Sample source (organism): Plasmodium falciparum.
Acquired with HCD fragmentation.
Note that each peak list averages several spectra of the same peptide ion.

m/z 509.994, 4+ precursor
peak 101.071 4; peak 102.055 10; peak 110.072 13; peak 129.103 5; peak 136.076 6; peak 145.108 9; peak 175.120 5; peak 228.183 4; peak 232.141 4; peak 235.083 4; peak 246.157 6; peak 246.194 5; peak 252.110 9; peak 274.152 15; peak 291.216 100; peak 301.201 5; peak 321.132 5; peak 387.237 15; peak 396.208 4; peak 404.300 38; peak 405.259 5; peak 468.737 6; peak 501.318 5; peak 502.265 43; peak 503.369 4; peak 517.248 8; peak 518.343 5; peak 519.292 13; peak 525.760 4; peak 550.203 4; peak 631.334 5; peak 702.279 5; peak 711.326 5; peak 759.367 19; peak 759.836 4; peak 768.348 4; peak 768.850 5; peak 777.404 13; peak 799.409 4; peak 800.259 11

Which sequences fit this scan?
(+144.10)-EIDQEINHS(+79.97)NDNIK(+144.10) 0.99

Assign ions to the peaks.
291.216 = y1 +K(+144.10), 404.300 = y2 +I, 518.343 = y3 +N, 768.348 = y11²⁺, 274.152 = b1 +(+144.10)-E, 387.237 = b2 +I, 502.265 = b3 +D, 759.367 = b5 +QE, 501.318 = y3-NH3, 759.836 = y11-NH3²⁺, 711.326 = b11-H3PO4²⁺, 246.157 = a1, 252.110 = int NH, 101.071 = imm. Q, 102.055 = imm. E, 110.072 = imm. H, 145.108 = tag ion, 768.850 = y11²⁺ iso1

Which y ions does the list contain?
y1, y2, y3 and y11.

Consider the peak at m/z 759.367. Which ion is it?
Peak m/z 759.367 -> b5: the first 5 residues (EIDQE), charge 1+.